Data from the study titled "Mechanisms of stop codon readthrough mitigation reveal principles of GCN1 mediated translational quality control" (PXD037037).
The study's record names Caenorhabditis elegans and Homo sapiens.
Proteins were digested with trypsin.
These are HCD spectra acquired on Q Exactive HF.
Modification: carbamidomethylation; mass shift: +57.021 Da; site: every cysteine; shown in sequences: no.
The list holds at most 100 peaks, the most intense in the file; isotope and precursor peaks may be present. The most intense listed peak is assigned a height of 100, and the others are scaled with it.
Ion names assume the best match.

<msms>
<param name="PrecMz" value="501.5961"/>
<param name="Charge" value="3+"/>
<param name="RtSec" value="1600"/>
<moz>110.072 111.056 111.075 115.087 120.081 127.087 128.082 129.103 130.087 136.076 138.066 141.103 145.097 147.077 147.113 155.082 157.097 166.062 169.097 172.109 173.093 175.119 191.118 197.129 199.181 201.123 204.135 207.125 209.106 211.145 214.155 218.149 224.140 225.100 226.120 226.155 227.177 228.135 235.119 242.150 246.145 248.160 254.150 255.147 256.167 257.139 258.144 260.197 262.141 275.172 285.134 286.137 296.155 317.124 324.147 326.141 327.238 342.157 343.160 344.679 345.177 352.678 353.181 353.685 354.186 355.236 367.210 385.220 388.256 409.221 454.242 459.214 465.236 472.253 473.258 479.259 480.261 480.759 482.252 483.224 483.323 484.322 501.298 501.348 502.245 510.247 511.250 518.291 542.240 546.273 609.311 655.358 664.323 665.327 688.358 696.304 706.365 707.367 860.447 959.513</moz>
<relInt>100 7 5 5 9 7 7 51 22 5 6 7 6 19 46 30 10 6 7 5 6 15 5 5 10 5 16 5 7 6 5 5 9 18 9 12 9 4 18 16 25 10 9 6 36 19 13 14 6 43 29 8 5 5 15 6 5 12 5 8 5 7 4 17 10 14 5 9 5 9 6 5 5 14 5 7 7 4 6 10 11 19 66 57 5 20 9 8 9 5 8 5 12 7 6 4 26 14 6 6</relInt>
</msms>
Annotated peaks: y1 = 147.113 | y2 = 262.141 | y8 = 860.447 | y9²⁺ = 479.259 | b2 = 225.100 | b4 = 409.221 | b5 = 546.273 | b9²⁺ = 465.236 | y1-H2O = 129.103 | y1-NH3 = 130.087 | imm(H) = 110.072 | imm(H) M+1 = 111.075
Candidate peptides:
  HSIAHPSQAQLADK (0.95)
Modified residues: none
Formula: C64H103N21O21
Monoisotopic mass: 1501.7637 Da
Intensity explained: 22%
Backbone bonds with an ion: 7 of 13
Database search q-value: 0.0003
Protein match: UNC93-like protein MFSD11 (CELE_Y11D7A.3, Q9XWR7)
Taxon: Caenorhabditis elegans
Order not shown by the fragments: H1-S2, I3-A4, S7-A9, Q10-A12
Probable co-eluting peptide: HFGKAPGTPHSHTK/3 at m/z 501.26, with y2 = 248.160 | b2 = 285.134 | b3 = 342.157 | y3 = 385.220 | y4 = 472.253 | y5 = 609.311 | y6 = 706.365